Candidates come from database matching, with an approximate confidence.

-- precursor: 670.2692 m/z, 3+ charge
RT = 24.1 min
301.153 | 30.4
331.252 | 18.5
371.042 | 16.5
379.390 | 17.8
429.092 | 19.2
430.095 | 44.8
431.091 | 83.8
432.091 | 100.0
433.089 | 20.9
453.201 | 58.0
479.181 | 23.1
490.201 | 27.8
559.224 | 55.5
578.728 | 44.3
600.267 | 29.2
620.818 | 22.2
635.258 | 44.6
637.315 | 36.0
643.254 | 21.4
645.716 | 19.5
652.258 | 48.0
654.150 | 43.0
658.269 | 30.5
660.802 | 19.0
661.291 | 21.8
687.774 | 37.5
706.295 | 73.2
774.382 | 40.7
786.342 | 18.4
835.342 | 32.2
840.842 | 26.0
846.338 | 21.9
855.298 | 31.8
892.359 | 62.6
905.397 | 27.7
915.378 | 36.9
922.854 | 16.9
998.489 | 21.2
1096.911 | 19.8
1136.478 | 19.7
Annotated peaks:
- y5, 635.258
- y6 +A, 706.295
- y7 +E, 835.342
- y8 +G, 892.359
- y9++ +S, 490.201
- b5, 600.267
- b8 +DAE, 915.378
Leading candidate: NQVEEDAEDSGEADDEEK
Probability: 0.90
Other possibilities: none found
Mods: none | Share of listed intensity explained: 22% | Bond coverage: 7 of 17 | Protein: WD repeat and HMG-box DNA-binding protein 1 (WDHD1, O75717)

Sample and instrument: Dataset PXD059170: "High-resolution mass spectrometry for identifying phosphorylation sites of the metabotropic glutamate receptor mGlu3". Organism: Homo sapiens. Purified complex denatured in urea, reduced, alkylated, Trypsin/Lys-C digested (EasyPep kit), Fe-NTA phosphopeptide enrichment; nanoLC C18 reverse phase on Orbitrap Fusion, CID fragmentation, data-dependent acquisition. Sample details: strain: HEK293F; material: purified mGlu3-beta-arrestin1-scFv30 protein complex; genotype: co-expression of FLAG-mGlu3, beta-arrestin1-scFv30 and GRK2; medium: SMM293-TII expression medium; time: 48 h post-transfection; extract: Fe-NTA phosphopeptide enrichment of tryptic digest. Digestion was done with trypsin. Setup: Orbitrap Fusion, CID.